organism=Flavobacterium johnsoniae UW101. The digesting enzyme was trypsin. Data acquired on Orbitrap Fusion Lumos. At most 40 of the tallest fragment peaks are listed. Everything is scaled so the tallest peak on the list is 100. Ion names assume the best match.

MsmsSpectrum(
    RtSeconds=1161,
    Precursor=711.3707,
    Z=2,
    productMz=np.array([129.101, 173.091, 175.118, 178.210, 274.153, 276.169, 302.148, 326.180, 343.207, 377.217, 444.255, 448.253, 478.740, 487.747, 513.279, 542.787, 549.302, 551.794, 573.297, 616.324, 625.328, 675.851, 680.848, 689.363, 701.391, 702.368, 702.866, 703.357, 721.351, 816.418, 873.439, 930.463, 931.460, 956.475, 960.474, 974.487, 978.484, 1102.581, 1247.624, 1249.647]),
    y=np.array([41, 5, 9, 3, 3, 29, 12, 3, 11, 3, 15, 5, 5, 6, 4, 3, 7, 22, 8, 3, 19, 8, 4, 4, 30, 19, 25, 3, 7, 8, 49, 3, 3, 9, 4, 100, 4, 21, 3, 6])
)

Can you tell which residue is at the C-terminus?
Arginine, symbol R.

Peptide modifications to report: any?
No reportable modification.

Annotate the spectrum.
173.091 (b2), 175.118 (y1), 276.169 (FK internal), 302.148 (b3-H2O), 326.180 (y3-NH3), 343.207 (y3), 377.217 (TFK internal), 444.255 (y4), 448.253 (b4), 478.740 (y9-H2O^2), 487.747 (y9^2), 542.787 (y10-H2O^2), 549.302 (b5), 551.794 (y10^2), 573.297 (y5), 616.324 (y11-H2O^2), 625.328 (y11^2), 675.851 (y12^2), 701.391 (y6), 702.368 (parent-H2O^2), 702.866 (parent-H2O^2+i), 721.351 (b7), 816.418 (y7), 873.439 (y8), 956.475 (y9-H2O), 960.474 (b9-H2O), 974.487 (y9), 978.484 (b9), 1102.581 (y10), 1247.624 (b12), 1249.647 (y11)

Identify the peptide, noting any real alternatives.
ATFKTGDKETPAR
Posterior probability: 0.99

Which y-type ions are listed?
y1, y3, y4, y5, y6, y7, y8, y9, y10, y11 and y12.

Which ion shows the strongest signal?
The signal at m/z 974.487 is annotated y9: the last 9 residues (TGDKETPAR), charge 1+.